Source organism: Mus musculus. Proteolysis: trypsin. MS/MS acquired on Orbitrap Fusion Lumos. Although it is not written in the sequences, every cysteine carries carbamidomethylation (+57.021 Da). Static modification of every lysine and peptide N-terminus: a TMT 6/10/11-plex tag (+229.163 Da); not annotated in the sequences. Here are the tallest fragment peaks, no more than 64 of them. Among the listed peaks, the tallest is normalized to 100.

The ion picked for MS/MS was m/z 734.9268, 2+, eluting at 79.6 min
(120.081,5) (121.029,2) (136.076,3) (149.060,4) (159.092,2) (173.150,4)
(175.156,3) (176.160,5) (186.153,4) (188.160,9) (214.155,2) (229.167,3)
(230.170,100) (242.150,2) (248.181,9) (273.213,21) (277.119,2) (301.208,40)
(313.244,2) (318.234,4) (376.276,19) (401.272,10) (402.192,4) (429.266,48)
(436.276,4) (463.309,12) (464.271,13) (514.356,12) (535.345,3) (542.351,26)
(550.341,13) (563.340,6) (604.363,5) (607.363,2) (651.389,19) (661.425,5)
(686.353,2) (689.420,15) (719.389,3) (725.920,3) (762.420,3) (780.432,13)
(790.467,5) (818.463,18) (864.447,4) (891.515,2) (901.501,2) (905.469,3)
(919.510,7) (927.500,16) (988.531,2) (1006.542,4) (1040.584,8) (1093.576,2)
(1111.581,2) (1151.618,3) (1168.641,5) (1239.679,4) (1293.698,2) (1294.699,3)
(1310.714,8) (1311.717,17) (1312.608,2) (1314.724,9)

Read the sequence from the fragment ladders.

The neutral mass calculated from the precursor m/z 734.9268 and charge 2+ is 1467.839 Da.

The y series is read from the C-terminus and starts from water plus a proton (19.018):
y1 376.276: +357.258 = K(+229.16)
y2 463.309: +87.033 = S
y3 550.341: +87.032 = S
y4 651.389: +101.048 = T
y5 780.432: +129.043 = E
y6 927.500: +147.068 = F
y7 1040.584: +113.084 = L/I
y8 1168.641: +128.057 = Q
From the last y ion to the whole peptide (MH+): 300.21 = A with the terminal +229.16

Beginning at a proton (1.007), read the b ions from the N-terminus:
b1 301.208: +300.201 = A with the terminal +229.16
b2 429.266: +128.058 = Q
b3 542.351: +113.085 = L/I
b4 689.420: +147.069 = F
b5 818.463: +129.043 = E
b6 919.510: +101.047 = T
b7 1006.542: +87.032 = S
b8 1093.576: +87.034 = S
Interval from the last b ion to the full peptide (MH+ less H2O): 357.26 = K(+229.16)

AQLFETSSK, calculated mass 1467.834 Da, is the peptide that was matched. These steps cannot tell L from I.

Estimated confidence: 99%
Peak annotations: 120.081 Imm-F, 214.155 int QL-CO, 230.170 tag ion, 242.150 int QL, 273.213 a1, 277.119 int FE, 301.208 b1, 376.276 y1, 401.272 a2, 429.266 b2, 463.309 y2, 514.356 a3, 542.351 b3, 550.341 y3, 651.389 y4, 661.425 a4, 689.420 b4, 725.920 parent-H2O²⁺, 762.420 y5-H2O, 780.432 y5, 790.467 a5, 818.463 b5, 891.515 a6, 901.501 b6-H2O, 919.510 b6, 927.500 y6, 988.531 b7-H2O, 1006.542 b7, 1040.584 y7, 1093.576 b8, 1151.618 y8-NH3, 1168.641 y8